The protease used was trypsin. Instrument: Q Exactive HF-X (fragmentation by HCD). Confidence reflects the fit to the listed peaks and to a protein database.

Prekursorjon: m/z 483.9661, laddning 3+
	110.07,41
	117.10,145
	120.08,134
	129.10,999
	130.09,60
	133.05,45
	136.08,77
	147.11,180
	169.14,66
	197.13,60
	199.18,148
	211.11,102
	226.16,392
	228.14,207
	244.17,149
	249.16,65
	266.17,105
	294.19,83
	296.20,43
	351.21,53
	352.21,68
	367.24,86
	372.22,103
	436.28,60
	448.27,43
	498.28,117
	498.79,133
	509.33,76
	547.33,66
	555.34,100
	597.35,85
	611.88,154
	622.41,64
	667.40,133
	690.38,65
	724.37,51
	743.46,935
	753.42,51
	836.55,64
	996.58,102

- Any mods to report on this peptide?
  Yes, as follows: carbamidomethylation on C5.

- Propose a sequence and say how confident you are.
  VQLIC[Carbamidomethyl]TLIHKPK
Match confidence: 0.99
Alternative assignments: none close

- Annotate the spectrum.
  129.10 y1-H2O, 226.16 y2-H2O, 228.14 b2, 147.11 y1, 611.88 y10 2+, 244.17 y2, 667.40 y11-NH3 2+, 498.79 y8 2+, 996.58 y8, 211.11 b2-NH3, 555.34 y9 2+, 509.33 y4, 836.55 y7, 622.41 y5, 130.09 y1-NH3, 133.05 imm. C(cam), 110.07 imm. H

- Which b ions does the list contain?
  b2.

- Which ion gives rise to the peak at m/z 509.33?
  You are looking at y4 at m/z 509.33, which corresponds to the last 4 residues (HKPK), charge 1+.